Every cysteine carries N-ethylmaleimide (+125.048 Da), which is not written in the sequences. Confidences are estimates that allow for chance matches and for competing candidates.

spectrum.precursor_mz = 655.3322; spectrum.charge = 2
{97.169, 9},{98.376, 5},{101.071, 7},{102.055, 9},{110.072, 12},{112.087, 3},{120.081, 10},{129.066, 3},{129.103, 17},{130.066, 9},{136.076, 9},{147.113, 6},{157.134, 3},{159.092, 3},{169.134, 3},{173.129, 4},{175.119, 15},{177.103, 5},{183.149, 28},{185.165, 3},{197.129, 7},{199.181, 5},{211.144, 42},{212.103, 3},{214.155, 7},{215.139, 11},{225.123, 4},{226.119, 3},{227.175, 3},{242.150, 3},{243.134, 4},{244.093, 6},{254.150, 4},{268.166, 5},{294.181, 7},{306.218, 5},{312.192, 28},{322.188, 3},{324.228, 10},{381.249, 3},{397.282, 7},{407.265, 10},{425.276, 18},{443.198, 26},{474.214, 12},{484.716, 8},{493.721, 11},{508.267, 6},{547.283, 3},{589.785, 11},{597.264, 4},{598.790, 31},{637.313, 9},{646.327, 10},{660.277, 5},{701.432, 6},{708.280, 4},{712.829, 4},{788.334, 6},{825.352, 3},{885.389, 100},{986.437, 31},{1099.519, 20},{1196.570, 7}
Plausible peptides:
#1 LPLTPQADACR, very strong, 99%
Modified residues: only the fixed ones | Formula: C56H92N16O18S | Monoisotopic mass: 1308.6496 Da | Precursor error: +0.2 ppm | Backbone bonds with an ion: 8 of 10 | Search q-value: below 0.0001 | Taxon: Drosophila melanogaster | Observed mass: 1308.650 Da | Stretches of unproven order: A7-D8, A9-C10
Assigned peaks: imm. Q at 101.07, imm. R-NH3 at 112.09, y1 at 175.12, a2 at 183.15, internal LT-H2O at 197.13, b2 at 211.14, internal LT at 215.14, internal PQ at 226.12, internal PLT-H2O at 294.18, b3-H2O at 306.22, internal PLT at 312.19, b3 at 324.23, a4 at 397.28, b4-H2O at 407.27, b4 at 425.28, y7++ at 443.20, y3 at 474.21, y8-H2O++ at 484.72, y8++ at 493.72, y10-H2O++ at 589.79, y10++ at 598.79, prec-H2O++ at 646.33, y5 at 660.28, y6 at 788.33, y7 at 885.39, y8 at 986.44, y9 at 1099.52, y10 at 1196.57

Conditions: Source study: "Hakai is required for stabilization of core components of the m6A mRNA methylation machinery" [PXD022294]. The sample was obtained from Drosophila melanogaster. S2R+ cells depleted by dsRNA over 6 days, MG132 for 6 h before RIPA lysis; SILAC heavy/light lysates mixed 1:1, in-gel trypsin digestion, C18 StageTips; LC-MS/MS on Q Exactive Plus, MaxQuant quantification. The proteins underwent trypsin digestion. MS2 spectra: HCD, acquired on Q Exactive Plus.